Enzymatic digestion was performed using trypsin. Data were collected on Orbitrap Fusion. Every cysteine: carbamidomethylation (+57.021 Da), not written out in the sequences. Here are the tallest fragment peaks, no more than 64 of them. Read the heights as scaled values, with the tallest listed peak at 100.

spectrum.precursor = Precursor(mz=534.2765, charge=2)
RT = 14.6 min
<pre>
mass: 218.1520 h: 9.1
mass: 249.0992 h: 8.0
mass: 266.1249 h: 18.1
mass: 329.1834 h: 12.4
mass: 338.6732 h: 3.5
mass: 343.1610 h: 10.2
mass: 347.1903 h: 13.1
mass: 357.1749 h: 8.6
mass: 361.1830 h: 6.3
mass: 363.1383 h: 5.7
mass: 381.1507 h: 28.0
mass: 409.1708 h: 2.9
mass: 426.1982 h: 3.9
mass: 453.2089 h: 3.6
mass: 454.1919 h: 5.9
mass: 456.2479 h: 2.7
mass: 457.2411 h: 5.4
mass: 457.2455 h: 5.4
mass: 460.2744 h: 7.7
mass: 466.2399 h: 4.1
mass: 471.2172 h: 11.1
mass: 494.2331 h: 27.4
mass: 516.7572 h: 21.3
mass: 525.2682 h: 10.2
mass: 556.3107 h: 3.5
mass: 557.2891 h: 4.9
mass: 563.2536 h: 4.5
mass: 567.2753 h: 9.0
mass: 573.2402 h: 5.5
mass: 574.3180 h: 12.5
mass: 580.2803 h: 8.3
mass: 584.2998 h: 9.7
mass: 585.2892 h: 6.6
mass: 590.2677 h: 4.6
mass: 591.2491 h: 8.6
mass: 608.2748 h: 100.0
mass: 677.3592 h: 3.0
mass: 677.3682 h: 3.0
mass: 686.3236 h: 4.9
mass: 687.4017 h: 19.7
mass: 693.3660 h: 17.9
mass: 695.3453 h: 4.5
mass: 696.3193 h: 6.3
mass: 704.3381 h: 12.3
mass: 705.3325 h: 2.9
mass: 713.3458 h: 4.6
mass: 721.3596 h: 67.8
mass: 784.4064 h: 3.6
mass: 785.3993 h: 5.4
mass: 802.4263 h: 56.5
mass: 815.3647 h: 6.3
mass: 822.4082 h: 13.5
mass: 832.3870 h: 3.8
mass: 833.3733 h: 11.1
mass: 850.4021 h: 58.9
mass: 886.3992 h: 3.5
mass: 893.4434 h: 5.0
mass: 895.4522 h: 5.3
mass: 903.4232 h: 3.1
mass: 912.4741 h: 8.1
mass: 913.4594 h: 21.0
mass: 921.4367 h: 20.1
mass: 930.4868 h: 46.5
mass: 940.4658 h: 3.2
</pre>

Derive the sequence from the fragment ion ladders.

Precursor (2+) at m/z 534.2765: neutral mass 1066.538 Da.

y series, C-terminal end first, starting from the mass of water plus a proton (19.018):
y2 218.1520: +199.1342 = a gap consistent with A + K
y3 347.1903: +129.0383 = E
y4 460.2744: +113.0841 = L/I
y5 574.3180: +114.0436 = N
y6 687.4017: +113.0837 = L/I
y7 802.4263: +115.0246 = D
y8 930.4868: +128.0605 = Q
Last y ion to whole peptide (MH+): 137.06 = H

b ions, from the N-terminus, starting at a proton (1.007):
b2 266.1249: +265.1176 = a gap consistent with H + Q
b3 381.1507: +115.0258 = D
b4 494.2331: +113.0824 = L/I
b5 608.2748: +114.0417 = N
b6 721.3596: +113.0848 = L/I
b7 850.4021: +129.0425 = E
b8 921.4367: +71.0346 = A
(MH+ - H2O) less the final b ion: 128.10 = K

Match: HQDLNLEAK, calculated mass 1066.541 Da. The masses do not tell L from I, so that choice is not read from the ladders.

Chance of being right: 99%
Peak annotations: y2 = 218.1520 | b2-17 = 249.0992 | b2 = 266.1249 | y3-18 = 329.1834 | int. DLN = 343.1610 | y3 = 347.1903 | int. QDL = 357.1749 | b6^2+ = 361.1830 | b3-18 = 363.1383 | b3 = 381.1507 | y4 = 460.2744 | a4 = 466.2399 | int. QDLN = 471.2172 | b4 = 494.2331 | precursor-18^2+ = 525.2682 | y5-18 = 556.3107 | y5-17 = 557.2891 | y5 = 574.3180 | a5 = 580.2803 | b5-18 = 590.2677 | b5-17 = 591.2491 | b5 = 608.2748 | y6 = 687.4017 | a6 = 693.3660 | b6-17 = 704.3381 | b6 = 721.3596 | y7-18 = 784.4064 | y7-17 = 785.3993 | y7 = 802.4263 | a7 = 822.4082 | b7-18 = 832.3870 | b7-17 = 833.3733 | b7 = 850.4021 | a8 = 893.4434 | b8-18 = 903.4232 | y8-18 = 912.4741 | y8-17 = 913.4594 | b8 = 921.4367 | y8 = 930.4868